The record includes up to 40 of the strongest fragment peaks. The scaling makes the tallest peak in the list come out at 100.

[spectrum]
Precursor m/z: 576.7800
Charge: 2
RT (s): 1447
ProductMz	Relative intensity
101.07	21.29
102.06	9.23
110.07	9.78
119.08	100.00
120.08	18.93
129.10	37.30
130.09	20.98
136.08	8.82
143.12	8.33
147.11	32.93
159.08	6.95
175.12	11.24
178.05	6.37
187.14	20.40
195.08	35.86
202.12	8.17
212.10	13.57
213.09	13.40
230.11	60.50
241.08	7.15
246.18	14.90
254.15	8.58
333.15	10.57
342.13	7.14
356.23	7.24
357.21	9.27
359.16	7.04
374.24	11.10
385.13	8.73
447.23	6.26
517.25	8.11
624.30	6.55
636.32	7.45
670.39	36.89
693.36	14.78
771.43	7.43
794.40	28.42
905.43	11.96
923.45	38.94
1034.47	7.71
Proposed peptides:
- TQETDGFQVK 99%
PTMs: none
Molecular formula: C49H77N13O19
Monoisotopic mass: 1151.5459 Da
Error: -0.4 ppm
Bonds covered: 6 of 9
Neutral mass: 1151.545 Da
Stretches of unproven order: T1-Q2, D5-F7
Ions assigned: 101.07 is imm. Q; 102.06 is imm. E; 120.08 is imm. F; 129.10 is y1-H2O; 130.09 is y1-NH3; 147.11 is y1; 202.12 is a2; 212.10 is b2-H2O; 213.09 is b2-NH3; 230.11 is b2; 246.18 is y2; 333.15 is internal GFQ; 342.13 is b3-NH3; 356.23 is y3-H2O; 357.21 is y3-NH3; 359.16 is b3; 374.24 is y3; 517.25 is y9-H2O(2+); 693.36 is y6; 794.40 is y7; 905.43 is y8-H2O; 923.45 is y8; 1034.47 is y9-NH3

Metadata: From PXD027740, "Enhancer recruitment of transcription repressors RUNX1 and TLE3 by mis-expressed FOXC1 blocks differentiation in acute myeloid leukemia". Species of origin: Homo sapiens. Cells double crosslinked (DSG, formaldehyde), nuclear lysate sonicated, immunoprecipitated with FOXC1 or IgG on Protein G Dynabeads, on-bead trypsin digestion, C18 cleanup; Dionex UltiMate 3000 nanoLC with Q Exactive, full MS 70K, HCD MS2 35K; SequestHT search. Sample conditions: clinical group: acute myeloid leukemia; treatment: FOXC1 antibody pull-down; extract: RIME immunoprecipitate. The proteins had been digested by trypsin. The spectra come from Q Exactive, and fragmentation was by HCD.